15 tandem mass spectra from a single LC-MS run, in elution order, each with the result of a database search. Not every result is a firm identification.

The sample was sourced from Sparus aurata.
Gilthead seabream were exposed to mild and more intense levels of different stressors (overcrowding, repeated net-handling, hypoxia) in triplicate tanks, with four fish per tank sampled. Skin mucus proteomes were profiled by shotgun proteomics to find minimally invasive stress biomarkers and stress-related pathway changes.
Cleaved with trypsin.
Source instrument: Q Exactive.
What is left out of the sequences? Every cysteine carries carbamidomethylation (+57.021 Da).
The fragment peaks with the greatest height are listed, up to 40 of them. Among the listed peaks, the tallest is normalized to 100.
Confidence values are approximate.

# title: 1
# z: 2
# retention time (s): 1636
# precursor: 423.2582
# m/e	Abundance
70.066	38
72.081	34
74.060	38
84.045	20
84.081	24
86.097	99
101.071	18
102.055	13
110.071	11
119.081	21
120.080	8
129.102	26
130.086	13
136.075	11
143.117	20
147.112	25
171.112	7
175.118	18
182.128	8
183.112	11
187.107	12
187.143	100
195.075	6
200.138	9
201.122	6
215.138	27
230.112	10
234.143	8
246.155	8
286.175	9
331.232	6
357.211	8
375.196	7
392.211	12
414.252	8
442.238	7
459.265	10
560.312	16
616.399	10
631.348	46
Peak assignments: no ion series assigned
Proposed peptides: none found

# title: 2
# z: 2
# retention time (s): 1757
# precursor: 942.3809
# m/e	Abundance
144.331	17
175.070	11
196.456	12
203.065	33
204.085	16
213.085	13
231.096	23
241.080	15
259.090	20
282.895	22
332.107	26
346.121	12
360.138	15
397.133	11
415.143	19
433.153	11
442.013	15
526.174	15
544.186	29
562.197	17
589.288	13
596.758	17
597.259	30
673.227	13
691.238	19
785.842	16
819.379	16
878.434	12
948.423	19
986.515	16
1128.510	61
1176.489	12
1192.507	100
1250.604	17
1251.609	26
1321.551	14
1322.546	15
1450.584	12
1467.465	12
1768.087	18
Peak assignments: no ion series assigned
Proposed peptides: unassigned

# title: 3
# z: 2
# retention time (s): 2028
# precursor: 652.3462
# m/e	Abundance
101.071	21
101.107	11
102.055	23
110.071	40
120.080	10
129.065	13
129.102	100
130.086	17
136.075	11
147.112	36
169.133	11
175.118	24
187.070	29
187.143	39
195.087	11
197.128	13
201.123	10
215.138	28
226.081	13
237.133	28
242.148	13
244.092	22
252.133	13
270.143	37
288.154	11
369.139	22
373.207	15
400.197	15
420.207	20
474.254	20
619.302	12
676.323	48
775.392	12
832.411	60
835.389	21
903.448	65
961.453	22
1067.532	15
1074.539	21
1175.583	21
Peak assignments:
m/z 175.118: y1
m/z 961.453: y8
m/z 1074.539: y9
m/z 1175.583: y10
m/z 101.107: a1
m/z 101.071: immonium Q
m/z 102.055: immonium E
Proposed peptides:
1) KTLSDDVEIQR 90%
Calculated monoisotopic mass: 1302.6779 Da | Share of listed intensity explained: 15% | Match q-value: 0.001 | Order not fixed by the main ion series: S4-Q10

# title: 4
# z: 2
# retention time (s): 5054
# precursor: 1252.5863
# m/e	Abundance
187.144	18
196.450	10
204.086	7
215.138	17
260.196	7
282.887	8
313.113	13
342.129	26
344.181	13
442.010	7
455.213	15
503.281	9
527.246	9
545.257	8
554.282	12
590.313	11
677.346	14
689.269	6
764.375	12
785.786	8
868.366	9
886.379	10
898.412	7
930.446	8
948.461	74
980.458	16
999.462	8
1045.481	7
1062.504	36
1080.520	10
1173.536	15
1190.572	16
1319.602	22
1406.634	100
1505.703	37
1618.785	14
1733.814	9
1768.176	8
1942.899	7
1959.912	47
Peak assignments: no ion series assigned
Proposed peptides: no confident match

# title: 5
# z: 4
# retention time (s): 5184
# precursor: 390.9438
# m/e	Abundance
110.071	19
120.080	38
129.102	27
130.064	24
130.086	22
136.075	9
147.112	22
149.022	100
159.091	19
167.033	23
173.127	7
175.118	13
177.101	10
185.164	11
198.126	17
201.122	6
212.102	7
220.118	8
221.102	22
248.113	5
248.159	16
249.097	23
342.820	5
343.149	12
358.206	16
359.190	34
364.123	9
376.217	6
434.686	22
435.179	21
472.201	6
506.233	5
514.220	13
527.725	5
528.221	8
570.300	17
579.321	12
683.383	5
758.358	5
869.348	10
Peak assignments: no ion series assigned
Proposed peptides: not identified

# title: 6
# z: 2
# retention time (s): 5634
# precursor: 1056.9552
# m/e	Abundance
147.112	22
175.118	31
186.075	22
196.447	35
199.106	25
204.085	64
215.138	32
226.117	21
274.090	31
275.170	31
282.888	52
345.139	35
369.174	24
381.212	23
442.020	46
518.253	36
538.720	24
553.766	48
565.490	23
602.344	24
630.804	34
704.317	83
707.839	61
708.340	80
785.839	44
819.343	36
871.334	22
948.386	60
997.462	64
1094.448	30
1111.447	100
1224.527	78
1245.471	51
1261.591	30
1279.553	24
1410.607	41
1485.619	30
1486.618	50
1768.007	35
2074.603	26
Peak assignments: no ion series assigned
Proposed peptides: unknown

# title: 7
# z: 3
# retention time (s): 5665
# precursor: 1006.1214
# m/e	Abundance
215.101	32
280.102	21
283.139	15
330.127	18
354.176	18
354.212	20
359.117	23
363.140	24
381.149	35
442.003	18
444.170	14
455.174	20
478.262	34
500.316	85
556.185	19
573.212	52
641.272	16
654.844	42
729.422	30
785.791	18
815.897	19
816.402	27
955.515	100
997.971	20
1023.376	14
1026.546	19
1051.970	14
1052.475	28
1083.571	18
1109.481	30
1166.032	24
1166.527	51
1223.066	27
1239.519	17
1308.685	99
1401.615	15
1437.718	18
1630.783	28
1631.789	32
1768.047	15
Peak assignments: no ion series assigned
Proposed peptides: unidentified

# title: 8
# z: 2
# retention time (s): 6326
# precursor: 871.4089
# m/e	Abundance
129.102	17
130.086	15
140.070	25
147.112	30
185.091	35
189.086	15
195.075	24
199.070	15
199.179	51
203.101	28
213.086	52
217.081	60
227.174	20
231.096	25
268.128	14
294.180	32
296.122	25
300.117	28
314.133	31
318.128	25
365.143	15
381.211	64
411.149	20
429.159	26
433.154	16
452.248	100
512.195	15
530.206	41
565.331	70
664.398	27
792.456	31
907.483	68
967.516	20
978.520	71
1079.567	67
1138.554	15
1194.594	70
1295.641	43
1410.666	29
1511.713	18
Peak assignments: no ion series assigned
Proposed peptides: unassigned

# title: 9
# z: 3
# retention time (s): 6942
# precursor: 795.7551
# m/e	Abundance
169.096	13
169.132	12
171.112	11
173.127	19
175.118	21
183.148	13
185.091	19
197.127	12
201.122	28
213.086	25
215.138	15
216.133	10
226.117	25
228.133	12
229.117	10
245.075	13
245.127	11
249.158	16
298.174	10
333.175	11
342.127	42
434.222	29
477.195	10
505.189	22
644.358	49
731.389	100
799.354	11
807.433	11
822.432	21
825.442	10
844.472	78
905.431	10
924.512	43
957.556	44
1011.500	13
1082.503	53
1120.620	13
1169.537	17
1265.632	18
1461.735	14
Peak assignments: no ion series assigned
Proposed peptides: unknown

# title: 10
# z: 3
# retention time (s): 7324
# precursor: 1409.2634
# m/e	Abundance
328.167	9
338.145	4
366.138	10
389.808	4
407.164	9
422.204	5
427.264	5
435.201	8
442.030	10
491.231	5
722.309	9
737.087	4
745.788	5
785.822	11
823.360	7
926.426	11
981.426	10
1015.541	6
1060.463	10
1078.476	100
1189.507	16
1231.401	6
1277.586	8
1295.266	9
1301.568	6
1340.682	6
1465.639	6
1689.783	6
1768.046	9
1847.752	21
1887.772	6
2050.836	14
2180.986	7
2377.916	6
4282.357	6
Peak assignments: no ion series assigned
Proposed peptides: unassigned

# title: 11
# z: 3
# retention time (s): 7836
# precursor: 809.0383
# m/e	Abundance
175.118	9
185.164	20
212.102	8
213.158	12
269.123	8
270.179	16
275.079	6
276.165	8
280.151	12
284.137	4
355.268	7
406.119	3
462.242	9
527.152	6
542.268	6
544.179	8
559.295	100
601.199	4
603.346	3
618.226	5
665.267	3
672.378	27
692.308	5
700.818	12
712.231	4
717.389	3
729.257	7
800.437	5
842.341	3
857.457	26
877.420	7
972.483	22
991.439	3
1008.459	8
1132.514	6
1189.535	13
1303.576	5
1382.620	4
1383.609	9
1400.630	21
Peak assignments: no ion series assigned
Proposed peptides: no confident match

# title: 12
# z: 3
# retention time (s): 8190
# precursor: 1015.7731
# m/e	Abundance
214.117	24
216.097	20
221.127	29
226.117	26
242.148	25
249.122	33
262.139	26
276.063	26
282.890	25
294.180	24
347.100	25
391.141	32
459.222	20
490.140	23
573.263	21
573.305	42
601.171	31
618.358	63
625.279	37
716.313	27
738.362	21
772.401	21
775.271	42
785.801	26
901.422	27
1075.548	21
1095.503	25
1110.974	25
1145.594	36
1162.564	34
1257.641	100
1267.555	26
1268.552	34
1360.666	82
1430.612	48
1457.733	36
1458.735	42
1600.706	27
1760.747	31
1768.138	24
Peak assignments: no ion series assigned
Proposed peptides: not identified

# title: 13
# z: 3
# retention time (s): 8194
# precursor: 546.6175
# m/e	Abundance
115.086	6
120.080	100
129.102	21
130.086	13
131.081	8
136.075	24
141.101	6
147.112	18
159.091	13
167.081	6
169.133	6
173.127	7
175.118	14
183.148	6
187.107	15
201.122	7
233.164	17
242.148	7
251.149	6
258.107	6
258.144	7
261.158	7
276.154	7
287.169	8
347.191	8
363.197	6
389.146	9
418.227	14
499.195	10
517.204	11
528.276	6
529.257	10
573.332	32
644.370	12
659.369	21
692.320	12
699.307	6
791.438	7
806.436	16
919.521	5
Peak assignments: no ion series assigned
Proposed peptides: unknown

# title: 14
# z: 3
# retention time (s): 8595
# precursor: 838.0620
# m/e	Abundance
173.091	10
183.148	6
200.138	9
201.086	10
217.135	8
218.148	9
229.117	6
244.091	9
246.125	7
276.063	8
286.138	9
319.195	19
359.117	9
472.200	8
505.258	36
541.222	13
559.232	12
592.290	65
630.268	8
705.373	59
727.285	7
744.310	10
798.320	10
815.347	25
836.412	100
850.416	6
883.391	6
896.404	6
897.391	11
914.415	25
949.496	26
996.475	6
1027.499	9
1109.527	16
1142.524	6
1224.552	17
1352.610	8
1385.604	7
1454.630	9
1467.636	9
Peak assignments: no ion series assigned
Proposed peptides: none found

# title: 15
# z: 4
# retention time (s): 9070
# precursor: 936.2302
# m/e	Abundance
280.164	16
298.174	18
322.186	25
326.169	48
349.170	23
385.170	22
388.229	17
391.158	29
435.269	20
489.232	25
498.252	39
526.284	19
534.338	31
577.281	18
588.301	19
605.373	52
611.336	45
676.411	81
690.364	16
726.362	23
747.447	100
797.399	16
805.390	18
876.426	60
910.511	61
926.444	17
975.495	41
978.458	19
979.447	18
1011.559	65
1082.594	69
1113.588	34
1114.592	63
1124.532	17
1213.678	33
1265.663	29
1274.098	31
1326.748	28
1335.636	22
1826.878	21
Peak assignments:
m/z 322.186: y2
m/z 435.269: y3
m/z 534.338: y4
m/z 605.373: y5
m/z 676.411: y6
m/z 747.447: y7
m/z 910.511: y8
m/z 1011.559: y9
m/z 1082.594: y10
m/z 1265.663: y23^2
m/z 385.170: b4
m/z 498.252: b5
m/z 611.336: b6
m/z 726.362: b7
m/z 797.399: b8
m/z 926.444: b9
m/z 1274.098: b25^2
Proposed peptides:
1) PSAELIDAEGASAPLMELLHSNNEGIATYAAAVLFR 90%
Calculated monoisotopic mass: 3740.8720 Da | Share of listed intensity explained: 54% | Order not fixed by the main ion series: P1-E4, G10-A13, P14-G25, F35-R36